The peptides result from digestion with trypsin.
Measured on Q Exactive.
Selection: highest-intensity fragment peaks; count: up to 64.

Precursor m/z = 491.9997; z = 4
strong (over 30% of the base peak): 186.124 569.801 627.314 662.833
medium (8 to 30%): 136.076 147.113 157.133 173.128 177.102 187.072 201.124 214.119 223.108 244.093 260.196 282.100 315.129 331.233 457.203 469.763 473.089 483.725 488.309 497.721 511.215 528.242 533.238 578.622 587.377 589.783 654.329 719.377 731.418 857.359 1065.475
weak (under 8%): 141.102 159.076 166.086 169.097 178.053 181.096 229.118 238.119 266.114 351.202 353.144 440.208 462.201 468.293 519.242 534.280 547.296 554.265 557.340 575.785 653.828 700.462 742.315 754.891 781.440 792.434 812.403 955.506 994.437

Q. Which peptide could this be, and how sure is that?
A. NVQDAIADAEQRGEHALK (0.99)

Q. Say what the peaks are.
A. y(1) 147.113; int(DA-CO) 159.076; a(2) 186.124; int(DA) 187.072; b(2) 214.119; int(QD) 244.093; y(2) 260.196; int(QDA) 315.129; y(3) 331.233; b(4) 457.203; y(4) 468.293; y(8)(2+) 469.763; b(5)-NH3 511.215; b(5) 528.242; y(9)(2+) 534.280; y(10)(2+) 569.801; y(11)(2+) 627.314; y(12)-H2O(2+) 653.828; y(12)-NH3(2+) 654.329; y(12)(2+) 662.833; y(13)(2+) 719.377; y(14)(2+) 754.891; y(15)(2+) 812.403

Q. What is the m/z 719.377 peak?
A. Peak at m/z 719.377, assigned y(13)(2+): the last 13 residues (IADAEQRGEHALK), charge 2+.

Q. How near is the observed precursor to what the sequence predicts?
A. Using the theoretical m/z of 492.0001, one obtains an error of -0.7 ppm.

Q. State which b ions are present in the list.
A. b2, b4 and b5.

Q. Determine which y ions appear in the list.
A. y1, y2, y3, y4, y8, y9, y10, y11, y12, y13, y14 and y15.